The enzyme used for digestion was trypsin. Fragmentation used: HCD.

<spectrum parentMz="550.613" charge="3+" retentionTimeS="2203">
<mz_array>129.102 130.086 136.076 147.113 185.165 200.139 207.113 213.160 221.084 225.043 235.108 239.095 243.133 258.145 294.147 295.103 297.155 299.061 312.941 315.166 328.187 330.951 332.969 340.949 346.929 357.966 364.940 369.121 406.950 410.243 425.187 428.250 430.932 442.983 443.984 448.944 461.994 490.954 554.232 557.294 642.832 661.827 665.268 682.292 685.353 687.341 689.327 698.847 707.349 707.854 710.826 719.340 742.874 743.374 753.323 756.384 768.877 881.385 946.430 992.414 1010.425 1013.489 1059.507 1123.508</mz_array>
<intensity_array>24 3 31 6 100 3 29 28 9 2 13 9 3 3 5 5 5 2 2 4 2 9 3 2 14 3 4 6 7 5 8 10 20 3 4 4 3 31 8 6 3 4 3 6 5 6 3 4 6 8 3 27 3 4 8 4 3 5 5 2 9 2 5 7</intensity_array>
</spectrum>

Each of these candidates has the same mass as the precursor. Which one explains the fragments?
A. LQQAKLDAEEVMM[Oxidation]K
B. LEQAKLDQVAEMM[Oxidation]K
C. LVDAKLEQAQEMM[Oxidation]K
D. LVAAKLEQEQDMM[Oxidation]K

C (LVDAKLEQAQEMM[Oxidation]K). The b and y ions that match come to 4 for A, 6 for B, 14 for C and 6 for D.

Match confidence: 0.95
Marked peaks:
147.113 → y1 +K
294.147 → y2 +M[Oxidation]
425.187 → y3 +M
554.232 → y4 +E
682.292 → y5 +Q
753.323 → y6 +A
881.385 → y7 +Q
1010.425 → y8 +E
1123.508 → y9 +L
661.827 → y11^2 +AK
719.340 → y12^2 +D
768.877 → y13^2 +V
213.160 → b2 +LV
328.187 → b3 +D
129.102 → y1-H2O
130.086 → y1-NH3
665.268 → y5-NH3
689.327 → y6-CH4SO
946.430 → y8-CH4SO
992.414 → y8-H2O
1059.507 → y9-CH4SO
687.341 → y12-CH4SO^2
710.826 → y12-NH3^2
185.165 → a2
200.139 → int. AK
243.133 → int. LE
315.166 → int. DAK
428.250 → int. DAKL